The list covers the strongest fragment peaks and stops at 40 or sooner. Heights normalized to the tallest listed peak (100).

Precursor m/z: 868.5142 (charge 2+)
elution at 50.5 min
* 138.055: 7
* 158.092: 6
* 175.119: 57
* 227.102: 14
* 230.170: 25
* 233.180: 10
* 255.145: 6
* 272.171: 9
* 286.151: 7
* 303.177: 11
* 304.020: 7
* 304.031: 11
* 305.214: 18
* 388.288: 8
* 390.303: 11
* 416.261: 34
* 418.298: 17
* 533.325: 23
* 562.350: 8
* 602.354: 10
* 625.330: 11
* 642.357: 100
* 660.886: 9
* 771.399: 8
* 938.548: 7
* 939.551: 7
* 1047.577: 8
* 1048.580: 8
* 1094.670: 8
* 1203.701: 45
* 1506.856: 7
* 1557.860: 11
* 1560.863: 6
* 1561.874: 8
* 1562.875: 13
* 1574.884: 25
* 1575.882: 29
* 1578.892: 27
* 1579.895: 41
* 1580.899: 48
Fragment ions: [(175.119, "y1 +R"), (303.177, "y2 +Q"), (416.261, "y3 +I"), (642.357, "y5 +PE"), (771.399, "y6 +E"), (1203.701, "y7 +K(tmtpro)"), (602.354, "y7(2+)"), (418.298, "b1 +(tmtpro)-L"), (533.325, "b2 +D"), (1094.670, "b4 +K(tmtpro)E"), (660.886, "b6(2+) +PE"), (158.092, "y1-NH3"), (286.151, "y2-NH3"), (625.330, "y5-NH3"), (390.303, "a1"), (227.102, "internal-EP"), (562.350, "internal-K(tmtpro)E"), (305.214, "cleaved tag")]
Leading candidate: (tmtpro)-LDK(tmtpro)EPEIQR
Match confidence: 99%
Elemental formula: C64[13C]14H132N16[15N]4O23
Precursor error: +0.8 ppm
Matched intensity: 55%
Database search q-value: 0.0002
From protein: Peroxisomal acyl-coenzyme A oxidase 2 (Acox2, P97562)
Taxon: Rattus norvegicus
Observed mass: 1735.014 Da

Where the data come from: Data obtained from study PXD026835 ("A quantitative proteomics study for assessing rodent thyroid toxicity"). The biological source of the sample is Rattus norvegicus. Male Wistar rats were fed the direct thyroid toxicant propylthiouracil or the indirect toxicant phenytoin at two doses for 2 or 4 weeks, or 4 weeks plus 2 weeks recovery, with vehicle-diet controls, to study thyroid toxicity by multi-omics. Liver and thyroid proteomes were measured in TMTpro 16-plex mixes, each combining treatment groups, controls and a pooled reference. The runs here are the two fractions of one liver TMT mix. The sample: strain: Wistar (RjHan:WI), male; material: liver; fraction: 2. Digest: trypsin. MS2 spectra: HCD, acquired on Q Exactive HF.